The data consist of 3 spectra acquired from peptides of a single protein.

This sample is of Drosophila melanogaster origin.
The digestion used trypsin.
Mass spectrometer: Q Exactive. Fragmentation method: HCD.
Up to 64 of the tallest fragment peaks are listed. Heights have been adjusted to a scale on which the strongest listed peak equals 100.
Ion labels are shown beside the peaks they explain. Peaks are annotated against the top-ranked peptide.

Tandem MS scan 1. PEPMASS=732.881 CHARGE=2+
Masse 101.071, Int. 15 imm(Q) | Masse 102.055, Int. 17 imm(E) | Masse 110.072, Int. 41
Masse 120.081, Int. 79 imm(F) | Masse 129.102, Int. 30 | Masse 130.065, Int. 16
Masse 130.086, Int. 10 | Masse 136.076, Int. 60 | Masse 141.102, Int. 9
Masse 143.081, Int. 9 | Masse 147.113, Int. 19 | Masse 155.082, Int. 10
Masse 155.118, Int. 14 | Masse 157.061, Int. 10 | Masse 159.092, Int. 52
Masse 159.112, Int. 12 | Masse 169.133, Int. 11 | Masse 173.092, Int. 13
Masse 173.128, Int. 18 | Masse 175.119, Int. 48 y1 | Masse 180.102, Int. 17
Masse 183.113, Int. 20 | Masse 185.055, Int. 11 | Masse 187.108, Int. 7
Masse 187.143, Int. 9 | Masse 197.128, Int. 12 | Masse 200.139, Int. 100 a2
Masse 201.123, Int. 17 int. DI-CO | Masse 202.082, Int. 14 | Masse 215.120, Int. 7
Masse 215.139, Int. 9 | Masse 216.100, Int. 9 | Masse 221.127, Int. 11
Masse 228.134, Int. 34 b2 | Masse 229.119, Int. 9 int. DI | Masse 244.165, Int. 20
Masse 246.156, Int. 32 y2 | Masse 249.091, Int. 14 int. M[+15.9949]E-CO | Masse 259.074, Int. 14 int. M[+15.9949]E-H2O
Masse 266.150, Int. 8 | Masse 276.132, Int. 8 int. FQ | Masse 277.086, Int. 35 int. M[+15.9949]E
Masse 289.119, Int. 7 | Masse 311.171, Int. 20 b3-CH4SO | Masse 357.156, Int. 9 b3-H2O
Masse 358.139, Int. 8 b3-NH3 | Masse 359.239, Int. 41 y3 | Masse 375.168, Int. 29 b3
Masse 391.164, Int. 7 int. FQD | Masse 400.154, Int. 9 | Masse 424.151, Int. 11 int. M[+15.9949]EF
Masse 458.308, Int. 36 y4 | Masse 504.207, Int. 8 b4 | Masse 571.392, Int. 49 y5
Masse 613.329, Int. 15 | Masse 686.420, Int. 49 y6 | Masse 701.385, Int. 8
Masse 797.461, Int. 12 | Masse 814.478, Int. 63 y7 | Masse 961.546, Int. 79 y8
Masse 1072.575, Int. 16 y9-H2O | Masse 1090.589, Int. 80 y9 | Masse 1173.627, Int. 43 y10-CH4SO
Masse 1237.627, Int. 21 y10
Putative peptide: NLM[+15.9949]EFQDIVIAR
Confidence: 99%

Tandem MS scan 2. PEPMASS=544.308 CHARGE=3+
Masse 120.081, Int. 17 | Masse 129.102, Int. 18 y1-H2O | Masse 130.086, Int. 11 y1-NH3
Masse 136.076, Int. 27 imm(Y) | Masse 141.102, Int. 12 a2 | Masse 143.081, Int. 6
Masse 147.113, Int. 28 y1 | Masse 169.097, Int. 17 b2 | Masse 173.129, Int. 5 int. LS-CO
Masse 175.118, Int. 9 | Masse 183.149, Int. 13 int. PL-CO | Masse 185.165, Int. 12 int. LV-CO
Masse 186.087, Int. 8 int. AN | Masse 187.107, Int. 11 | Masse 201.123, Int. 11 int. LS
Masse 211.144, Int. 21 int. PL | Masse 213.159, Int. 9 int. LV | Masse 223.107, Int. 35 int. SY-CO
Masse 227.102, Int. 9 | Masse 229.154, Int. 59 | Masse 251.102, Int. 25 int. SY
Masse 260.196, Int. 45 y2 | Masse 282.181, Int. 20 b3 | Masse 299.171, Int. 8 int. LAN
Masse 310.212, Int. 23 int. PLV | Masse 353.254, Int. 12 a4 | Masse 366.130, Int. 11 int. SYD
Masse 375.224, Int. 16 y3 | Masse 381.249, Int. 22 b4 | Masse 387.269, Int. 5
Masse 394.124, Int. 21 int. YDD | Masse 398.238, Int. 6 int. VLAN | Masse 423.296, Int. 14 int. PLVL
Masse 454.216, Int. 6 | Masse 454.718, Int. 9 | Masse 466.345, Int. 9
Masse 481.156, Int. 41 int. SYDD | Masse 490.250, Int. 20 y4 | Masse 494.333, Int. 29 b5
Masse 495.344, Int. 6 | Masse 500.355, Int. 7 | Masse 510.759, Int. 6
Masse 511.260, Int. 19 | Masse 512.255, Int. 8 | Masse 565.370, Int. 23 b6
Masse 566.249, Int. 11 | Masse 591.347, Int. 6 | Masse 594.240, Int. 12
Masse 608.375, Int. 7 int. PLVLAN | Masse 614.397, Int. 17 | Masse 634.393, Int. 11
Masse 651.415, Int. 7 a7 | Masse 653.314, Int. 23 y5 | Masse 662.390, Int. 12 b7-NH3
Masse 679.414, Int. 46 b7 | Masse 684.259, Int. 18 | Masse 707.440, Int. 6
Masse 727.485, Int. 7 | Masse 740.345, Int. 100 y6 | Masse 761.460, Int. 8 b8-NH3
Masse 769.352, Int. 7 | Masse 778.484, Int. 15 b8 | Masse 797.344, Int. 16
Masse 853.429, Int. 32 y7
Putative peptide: APLVLANVLSYDDIK
Confidence: 99%

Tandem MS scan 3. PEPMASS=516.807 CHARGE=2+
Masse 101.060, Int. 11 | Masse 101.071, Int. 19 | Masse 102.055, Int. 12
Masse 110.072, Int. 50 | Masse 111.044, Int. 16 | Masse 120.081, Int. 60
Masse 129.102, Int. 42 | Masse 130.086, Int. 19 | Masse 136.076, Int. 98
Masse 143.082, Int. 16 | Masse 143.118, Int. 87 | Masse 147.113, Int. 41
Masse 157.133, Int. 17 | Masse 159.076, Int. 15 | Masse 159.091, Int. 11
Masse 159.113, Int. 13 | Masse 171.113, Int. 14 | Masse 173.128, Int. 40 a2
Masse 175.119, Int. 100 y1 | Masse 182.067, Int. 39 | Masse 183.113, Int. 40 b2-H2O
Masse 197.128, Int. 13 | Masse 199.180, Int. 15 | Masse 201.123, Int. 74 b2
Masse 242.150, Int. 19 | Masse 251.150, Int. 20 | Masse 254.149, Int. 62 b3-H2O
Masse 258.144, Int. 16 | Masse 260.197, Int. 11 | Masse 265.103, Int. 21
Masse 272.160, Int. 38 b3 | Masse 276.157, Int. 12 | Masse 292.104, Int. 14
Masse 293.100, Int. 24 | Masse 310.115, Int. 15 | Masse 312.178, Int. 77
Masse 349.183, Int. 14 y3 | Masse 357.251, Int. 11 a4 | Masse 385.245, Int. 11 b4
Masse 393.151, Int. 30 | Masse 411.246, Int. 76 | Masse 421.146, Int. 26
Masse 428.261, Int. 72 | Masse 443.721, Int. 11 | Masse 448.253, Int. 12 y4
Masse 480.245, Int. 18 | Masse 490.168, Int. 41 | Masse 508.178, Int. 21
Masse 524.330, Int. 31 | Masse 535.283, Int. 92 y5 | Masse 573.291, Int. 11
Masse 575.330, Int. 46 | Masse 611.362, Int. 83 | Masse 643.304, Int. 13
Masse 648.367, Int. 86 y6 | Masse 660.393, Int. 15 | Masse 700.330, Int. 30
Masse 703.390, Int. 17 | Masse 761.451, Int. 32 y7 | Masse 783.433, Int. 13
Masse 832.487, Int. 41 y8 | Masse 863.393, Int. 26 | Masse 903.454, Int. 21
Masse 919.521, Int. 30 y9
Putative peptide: LSALLSVSSR
Confidence: 99%

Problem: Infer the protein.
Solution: ADP-ribosylarginine hydrolase CG2909 (CG2909, Q9W2W5).

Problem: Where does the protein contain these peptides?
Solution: APLVLANVLSYDDIK (165-179), LSALLSVSSR (180-189), NLMEFQDIVIAR (229-240).

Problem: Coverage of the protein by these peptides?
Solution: 37/505 residues (7%).